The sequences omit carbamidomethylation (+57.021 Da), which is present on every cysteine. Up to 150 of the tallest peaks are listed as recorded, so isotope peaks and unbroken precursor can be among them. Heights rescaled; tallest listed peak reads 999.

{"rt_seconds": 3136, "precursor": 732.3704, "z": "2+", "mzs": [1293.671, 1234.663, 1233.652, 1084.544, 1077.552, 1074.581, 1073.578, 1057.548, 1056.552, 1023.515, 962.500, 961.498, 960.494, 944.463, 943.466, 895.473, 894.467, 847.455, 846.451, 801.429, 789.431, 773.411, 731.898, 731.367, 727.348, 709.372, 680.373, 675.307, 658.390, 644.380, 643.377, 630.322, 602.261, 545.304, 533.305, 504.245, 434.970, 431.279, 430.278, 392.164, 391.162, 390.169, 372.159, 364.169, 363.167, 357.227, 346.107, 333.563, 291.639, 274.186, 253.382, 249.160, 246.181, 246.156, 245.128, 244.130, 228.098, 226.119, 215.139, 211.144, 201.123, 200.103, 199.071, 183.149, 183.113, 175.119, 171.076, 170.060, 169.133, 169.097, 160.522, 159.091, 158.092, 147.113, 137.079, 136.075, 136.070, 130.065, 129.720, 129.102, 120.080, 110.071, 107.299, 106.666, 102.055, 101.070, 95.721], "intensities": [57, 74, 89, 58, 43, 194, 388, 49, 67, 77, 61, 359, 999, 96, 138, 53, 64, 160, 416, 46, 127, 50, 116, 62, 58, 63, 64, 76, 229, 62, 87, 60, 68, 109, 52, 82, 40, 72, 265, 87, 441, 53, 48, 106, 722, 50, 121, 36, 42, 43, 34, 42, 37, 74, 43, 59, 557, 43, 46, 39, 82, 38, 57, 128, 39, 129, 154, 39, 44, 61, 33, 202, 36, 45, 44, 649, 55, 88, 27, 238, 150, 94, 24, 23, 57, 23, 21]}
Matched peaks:
* 175.12 = y1 +R
* 246.16 = y2 +A
* 430.28 = y4 +AI
* 545.30 = y5 +D
* 658.39 = y6 +L
* 789.43 = y7 +M
* 846.45 = y8 +G
* 960.49 = y9 +N
* 1073.58 = y10 +I
* 1293.67 = y12 +GY
* 171.08 = b2 +(+26.02)-SG
* 228.10 = b3 +G
* 391.16 = b4 +Y
* 504.25 = b5 +I
* 675.31 = b7 +NG
* 158.09 = y1-NH3
* 943.47 = y9-NH3
* 1056.55 = y10-NH3
* 200.10 = a3
* 363.17 = a4
* 136.08 = Imm-Y
* 137.08 = Imm-Y 13C
* 364.17 = a4 13C
* 392.16 = b4 13C
* 431.28 = y4 13C
* 847.46 = y8 13C
* 944.46 = y9-NH3 13C
* 961.50 = y9 13C
* 962.50 = y9 13C2
* 1057.55 = y10-NH3 13C
* 1074.58 = y10 13C
Top hit: (+26.02)-SGGYINGMLDAIAR
Assignment confidence: 85%
Modified residues: an acetaldehyde adduct on the N-terminus
Precursor mass error: +1.6 ppm
Share of listed intensity explained: 66%
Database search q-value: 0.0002
Neutral mass: 1462.726 Da

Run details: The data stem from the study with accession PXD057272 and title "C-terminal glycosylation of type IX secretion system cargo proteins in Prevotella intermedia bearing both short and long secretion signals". The analysed material came from Prevotella intermedia ATCC 25611 = DSM 20706. Experimental condition: strain: ATCC 25611; medium: brain-heart infusion and tryptic soy broth with hemin, vitamin K and cysteine; time: 24 h growth. The digest was prepared with trypsin. The instrument was Orbitrap Fusion Lumos.